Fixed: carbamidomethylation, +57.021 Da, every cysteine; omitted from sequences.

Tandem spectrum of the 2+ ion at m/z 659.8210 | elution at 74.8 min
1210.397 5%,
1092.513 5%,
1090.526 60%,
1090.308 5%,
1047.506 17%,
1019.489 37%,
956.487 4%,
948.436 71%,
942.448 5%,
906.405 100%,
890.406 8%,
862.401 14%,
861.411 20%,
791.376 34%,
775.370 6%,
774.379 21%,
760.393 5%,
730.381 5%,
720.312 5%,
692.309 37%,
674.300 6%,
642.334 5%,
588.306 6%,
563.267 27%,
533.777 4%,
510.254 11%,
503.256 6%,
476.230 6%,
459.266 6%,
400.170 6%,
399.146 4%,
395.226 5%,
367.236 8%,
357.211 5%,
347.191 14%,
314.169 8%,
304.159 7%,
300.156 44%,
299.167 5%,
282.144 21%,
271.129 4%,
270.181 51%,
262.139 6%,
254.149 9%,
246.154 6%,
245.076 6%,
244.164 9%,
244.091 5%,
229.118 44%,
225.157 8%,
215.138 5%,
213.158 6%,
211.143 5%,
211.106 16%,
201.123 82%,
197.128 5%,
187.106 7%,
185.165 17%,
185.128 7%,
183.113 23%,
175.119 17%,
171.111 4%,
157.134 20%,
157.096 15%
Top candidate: EVALDVESEAEK
How sure: 99%
Modifications: none
Formula: C55H91N13O24
Calculated mass: 1317.6300 Da
Cleavages seen: 8 of 11
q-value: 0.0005
From protein: PspA/IM30 family protein (aq_1345, O67361)
Position in protein: 202-213
Protein's organism: Aquifex aeolicus
Order taken from the database: E1-V2, A10-K12
Ion assignments:
m/z 347.191: y3
m/z 476.230: y4
m/z 563.267: y5
m/z 692.309: y6
m/z 791.376: y7
m/z 906.405: y8
m/z 1019.489: y9
m/z 1090.526: y10
m/z 229.118: b2
m/z 300.156: b3
m/z 674.300: y6-H2O
m/z 211.106: b2-H2O
m/z 282.144: b3-H2O
m/z 395.226: b4-H2O
m/z 201.123: a2
m/z 157.134: internal AL-CO
m/z 171.111: internal VA
m/z 185.128: internal AL

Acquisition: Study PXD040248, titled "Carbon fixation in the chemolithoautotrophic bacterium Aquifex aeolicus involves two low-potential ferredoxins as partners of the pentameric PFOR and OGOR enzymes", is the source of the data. The sample was obtained from Aquifex aeolicus. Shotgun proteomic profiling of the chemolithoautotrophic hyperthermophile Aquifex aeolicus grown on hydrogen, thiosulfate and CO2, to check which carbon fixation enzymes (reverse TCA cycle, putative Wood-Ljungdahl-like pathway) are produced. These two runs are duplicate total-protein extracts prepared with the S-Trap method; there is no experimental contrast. The sample: strain: VF5; material: cells; medium: SME mineral medium with thiosulfate under H2/CO2; time: late exponential phase; extract: total protein extract (5% SDS), S-Trap digestion. Digested with trypsin. For these measurements the instrument was Q Exactive and fragmentation was done by HCD.